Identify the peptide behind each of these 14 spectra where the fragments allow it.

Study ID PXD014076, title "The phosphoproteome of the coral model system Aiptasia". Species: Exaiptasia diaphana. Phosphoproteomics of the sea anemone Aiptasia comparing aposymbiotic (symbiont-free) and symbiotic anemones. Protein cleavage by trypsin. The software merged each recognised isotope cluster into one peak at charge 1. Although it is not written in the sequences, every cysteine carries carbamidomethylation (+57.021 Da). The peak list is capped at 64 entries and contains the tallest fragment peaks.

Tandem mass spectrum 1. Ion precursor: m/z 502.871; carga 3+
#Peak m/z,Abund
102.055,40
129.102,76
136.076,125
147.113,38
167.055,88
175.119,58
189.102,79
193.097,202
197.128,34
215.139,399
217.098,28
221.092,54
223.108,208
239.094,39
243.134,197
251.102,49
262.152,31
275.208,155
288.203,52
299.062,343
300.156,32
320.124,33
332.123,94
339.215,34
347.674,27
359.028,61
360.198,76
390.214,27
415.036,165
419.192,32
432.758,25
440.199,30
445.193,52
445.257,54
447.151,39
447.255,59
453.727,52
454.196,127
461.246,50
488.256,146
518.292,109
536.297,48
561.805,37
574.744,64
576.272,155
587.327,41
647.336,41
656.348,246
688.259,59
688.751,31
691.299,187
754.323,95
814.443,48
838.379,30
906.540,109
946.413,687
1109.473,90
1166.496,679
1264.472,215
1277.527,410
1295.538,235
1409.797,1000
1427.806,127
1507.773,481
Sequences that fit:
* LEGYDS(+79.97)DEAGDKK: 98%
Formula: C59H92N15O29P | Theoretical neutral mass: 1505.5923 Da | Backbone bonds with an ion: 7 of 12 | Measured neutral mass: 1505.591 Da
Peak annotations:
mz,ion
147.113,y1
275.208,y2
447.255,y4
518.292,y5
647.336,y6
1264.472,y11
243.134,b2
300.156,b3
129.102,y1-H2O
946.413,y9-H3PO4
1109.473,y10-H3PO4
1166.496,y11-H3PO4
1295.538,y12-H3PO4
688.259,y12-H2O(2+)
688.751,y12-NH3(2+)
215.139,a2
102.055,E immonium
136.076,Y immonium

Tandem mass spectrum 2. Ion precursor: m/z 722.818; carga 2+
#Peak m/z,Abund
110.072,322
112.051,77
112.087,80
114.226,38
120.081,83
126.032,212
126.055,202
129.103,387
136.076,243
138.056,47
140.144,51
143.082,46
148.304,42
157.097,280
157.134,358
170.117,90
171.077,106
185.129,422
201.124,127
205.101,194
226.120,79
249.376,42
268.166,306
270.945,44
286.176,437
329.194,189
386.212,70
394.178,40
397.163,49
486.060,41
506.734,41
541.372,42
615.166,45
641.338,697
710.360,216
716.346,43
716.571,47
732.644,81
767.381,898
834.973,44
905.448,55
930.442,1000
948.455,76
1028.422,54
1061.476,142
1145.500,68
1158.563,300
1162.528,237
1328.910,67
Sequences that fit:
* ALTMYGS(+79.97)PTNGPR: 99%
Formula: C58H94N17O22PS | Theoretical neutral mass: 1443.6218 Da | Backbone bonds with an ion: 5 of 12 | Measured neutral mass: 1443.621 Da
Peak annotations:
mz,ion
329.194,y3
641.338,y6
1028.422,y9
185.129,b2
286.176,b3
710.360,y7-H3PO4
767.381,y8-H3PO4
930.442,y9-H3PO4
1061.476,y10-H3PO4
1162.528,y11-H3PO4
268.166,b3-H2O
157.134,a2
112.087,R-NH3 immonium
136.076,Y immonium

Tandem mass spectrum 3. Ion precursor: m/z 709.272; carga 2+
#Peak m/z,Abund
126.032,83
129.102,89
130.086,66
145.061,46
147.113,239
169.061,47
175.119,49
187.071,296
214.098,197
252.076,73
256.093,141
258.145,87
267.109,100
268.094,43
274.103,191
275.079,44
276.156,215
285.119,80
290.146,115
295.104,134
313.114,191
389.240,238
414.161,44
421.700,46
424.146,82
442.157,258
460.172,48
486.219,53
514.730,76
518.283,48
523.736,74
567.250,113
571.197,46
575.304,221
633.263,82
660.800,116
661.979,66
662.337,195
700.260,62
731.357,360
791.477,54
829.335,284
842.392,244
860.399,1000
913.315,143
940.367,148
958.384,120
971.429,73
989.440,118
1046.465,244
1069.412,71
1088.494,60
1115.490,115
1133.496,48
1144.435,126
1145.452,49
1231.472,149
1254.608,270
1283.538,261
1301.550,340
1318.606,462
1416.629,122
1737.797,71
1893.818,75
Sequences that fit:
* EGSGEES(+79.97)SGELEK: 85%
* EGSGEESS(+79.97)GELEK: 10%
These differ only in where the modification sits.
Formula: C52H85N14O30P | Theoretical neutral mass: 1416.5294 Da | Backbone bonds with an ion: 10 of 12 | Measured neutral mass: 1416.529 Da
Peak annotations under the best match:
mz,ion
147.113,y1
276.156,y2
389.240,y3
518.283,y4
575.304,y5
662.337,y6
829.335,y7
958.384,y8
1144.435,y10
1231.472,y11
187.071,b2
274.103,b3
460.172,b5
129.102,y1-H2O
130.086,y1-NH3
258.145,y2-H2O
731.357,y7-H3PO4
860.399,y8-H3PO4
940.367,y8-H2O
989.440,y9-H3PO4
1069.412,y9-H2O
1046.465,y10-H3PO4
523.736,y10-H3PO4(2+)
1133.496,y11-H3PO4
567.250,y11-H3PO4(2+)
169.061,b2-H2O
256.093,b3-H2O
313.114,b4-H2O
442.157,b5-H2O
571.197,b6-H2O
145.061,internal GS

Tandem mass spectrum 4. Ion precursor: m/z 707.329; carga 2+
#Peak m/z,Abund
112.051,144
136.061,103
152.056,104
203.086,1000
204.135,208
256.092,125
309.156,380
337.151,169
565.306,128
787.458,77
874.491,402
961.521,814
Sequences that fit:
* EGS(+79.97)VSSLDELLGK: 99%
Formula: C56H97N14O26P | Theoretical neutral mass: 1412.6436 Da | Backbone bonds with an ion: 4 of 12 | Measured neutral mass: 1412.643 Da
Peak annotations:
mz,ion
204.135,y2
787.458,y7
874.491,y8
961.521,y9
565.306,y11-H3PO4(2+)
256.092,b3-H3PO4

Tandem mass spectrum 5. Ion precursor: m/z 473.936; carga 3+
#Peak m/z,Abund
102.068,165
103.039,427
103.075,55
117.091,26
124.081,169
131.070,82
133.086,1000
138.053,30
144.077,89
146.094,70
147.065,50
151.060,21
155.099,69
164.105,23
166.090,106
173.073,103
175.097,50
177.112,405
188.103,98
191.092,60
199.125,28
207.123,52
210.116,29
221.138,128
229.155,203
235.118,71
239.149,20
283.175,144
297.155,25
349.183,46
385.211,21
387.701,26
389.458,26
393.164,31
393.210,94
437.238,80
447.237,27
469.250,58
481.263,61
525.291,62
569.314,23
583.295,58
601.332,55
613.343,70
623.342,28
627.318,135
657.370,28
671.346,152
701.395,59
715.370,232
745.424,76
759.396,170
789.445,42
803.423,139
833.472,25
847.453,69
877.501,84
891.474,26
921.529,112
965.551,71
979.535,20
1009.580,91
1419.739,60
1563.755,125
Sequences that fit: no confident match
Measured neutral mass: 1418.786 Da

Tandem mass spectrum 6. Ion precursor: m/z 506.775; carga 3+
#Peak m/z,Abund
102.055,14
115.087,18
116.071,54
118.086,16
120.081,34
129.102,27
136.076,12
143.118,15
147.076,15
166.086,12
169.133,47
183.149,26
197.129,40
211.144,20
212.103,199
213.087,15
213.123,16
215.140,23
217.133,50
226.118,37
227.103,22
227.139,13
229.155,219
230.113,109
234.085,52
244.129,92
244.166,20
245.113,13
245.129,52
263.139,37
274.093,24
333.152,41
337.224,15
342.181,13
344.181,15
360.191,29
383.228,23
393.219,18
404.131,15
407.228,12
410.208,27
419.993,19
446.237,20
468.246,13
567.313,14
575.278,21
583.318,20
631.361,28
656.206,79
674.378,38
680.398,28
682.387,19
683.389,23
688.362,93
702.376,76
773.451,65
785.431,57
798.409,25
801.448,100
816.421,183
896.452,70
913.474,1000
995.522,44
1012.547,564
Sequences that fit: not identified
Measured neutral mass: 1517.303 Da

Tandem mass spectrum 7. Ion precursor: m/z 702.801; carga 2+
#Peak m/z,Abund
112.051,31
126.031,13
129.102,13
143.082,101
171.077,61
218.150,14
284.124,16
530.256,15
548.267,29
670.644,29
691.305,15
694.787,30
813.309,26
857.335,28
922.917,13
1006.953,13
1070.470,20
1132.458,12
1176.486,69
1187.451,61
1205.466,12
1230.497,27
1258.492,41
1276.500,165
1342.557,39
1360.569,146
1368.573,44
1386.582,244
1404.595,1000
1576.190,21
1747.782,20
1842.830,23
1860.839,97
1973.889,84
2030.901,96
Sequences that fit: no confident match
Measured neutral mass: 1403.587 Da

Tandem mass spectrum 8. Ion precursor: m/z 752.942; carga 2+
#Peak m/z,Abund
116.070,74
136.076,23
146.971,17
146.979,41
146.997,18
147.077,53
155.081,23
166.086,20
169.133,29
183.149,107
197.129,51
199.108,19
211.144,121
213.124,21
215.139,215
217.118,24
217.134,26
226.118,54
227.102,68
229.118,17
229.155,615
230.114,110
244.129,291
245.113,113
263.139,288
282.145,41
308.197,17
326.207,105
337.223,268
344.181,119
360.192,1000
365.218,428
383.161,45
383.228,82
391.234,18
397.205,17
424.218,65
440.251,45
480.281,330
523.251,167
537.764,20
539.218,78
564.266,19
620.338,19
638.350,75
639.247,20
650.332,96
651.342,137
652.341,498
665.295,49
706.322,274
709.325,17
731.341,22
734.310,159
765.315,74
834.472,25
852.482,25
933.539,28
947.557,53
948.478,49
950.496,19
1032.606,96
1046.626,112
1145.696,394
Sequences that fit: not identified
Measured neutral mass: 1503.869 Da

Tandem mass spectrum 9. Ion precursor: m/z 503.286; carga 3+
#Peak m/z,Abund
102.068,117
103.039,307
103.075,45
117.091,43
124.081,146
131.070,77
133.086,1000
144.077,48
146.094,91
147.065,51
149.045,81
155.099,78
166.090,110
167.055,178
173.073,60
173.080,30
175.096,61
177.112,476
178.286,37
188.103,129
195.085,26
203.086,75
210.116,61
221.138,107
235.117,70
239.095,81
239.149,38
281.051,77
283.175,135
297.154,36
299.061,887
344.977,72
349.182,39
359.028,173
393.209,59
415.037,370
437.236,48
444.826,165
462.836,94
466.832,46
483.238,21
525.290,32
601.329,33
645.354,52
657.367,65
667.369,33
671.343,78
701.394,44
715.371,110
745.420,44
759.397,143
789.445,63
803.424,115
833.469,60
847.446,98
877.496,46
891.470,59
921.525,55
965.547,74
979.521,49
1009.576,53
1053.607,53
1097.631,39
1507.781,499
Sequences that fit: no peptide assigned
Measured neutral mass: 1506.836 Da

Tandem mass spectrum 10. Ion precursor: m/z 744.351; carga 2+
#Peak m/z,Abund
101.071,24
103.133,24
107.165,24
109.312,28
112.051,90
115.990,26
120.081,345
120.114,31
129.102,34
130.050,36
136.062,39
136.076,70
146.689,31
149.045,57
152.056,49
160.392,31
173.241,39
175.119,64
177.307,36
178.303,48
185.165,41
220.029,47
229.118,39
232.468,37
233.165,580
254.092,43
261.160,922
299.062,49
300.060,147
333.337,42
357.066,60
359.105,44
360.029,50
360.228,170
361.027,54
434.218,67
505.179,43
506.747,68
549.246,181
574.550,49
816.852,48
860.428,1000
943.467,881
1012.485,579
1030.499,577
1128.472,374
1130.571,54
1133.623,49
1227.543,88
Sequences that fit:
* FLVST(+79.97)PTIDQMR: 80%
Measured neutral mass: 1486.687 Da
Peak annotations:
mz,ion
175.119,y1
434.218,y3
549.246,y4
860.428,y7
1128.472,y9
1227.543,y10
261.160,b2
360.228,b3
943.467,y8-H3PO4
1030.499,y9-H3PO4
233.165,a2
229.118,internal ID
101.071,Q immonium
120.081,F immonium

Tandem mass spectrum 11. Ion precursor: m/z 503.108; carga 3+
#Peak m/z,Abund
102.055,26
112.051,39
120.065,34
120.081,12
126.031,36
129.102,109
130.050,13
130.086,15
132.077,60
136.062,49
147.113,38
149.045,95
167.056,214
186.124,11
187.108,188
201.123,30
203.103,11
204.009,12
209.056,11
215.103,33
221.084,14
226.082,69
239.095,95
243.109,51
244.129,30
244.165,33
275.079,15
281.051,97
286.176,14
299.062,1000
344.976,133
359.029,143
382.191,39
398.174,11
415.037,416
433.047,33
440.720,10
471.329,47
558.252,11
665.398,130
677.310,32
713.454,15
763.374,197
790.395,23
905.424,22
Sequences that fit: unassigned
Measured neutral mass: 1506.302 Da

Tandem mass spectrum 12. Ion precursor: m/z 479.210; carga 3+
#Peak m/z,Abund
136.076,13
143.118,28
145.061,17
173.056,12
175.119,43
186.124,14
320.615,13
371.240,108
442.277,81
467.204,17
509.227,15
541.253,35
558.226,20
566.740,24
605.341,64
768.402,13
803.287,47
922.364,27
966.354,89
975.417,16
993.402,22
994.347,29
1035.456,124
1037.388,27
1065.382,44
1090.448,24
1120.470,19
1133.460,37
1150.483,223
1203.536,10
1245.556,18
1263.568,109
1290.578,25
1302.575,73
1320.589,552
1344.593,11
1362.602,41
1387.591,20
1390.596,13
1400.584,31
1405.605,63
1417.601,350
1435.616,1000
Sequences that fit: no peptide assigned
Measured neutral mass: 1434.608 Da

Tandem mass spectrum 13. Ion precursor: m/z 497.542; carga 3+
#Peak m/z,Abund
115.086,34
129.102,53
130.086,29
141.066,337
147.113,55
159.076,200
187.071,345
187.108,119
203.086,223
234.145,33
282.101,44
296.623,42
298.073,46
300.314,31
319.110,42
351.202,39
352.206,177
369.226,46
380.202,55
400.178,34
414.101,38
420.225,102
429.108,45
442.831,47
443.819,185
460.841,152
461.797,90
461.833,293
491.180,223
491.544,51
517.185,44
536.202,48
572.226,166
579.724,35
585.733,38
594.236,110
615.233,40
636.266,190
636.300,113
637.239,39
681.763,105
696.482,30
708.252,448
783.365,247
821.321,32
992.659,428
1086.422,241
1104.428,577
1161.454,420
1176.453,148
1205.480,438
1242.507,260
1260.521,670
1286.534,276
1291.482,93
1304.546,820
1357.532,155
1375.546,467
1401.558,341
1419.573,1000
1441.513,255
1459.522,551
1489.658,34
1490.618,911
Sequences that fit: no reliable match
Measured neutral mass: 1489.604 Da

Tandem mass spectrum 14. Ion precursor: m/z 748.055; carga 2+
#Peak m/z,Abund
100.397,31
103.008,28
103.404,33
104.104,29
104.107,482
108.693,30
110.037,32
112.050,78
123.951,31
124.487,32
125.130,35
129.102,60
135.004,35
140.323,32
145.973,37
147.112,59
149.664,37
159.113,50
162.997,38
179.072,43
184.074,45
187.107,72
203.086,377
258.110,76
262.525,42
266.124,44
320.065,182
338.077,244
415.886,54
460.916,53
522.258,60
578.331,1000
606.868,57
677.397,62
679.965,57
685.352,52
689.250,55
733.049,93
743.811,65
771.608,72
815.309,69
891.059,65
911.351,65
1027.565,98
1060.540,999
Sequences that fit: no peptide assigned
Measured neutral mass: 1494.095 Da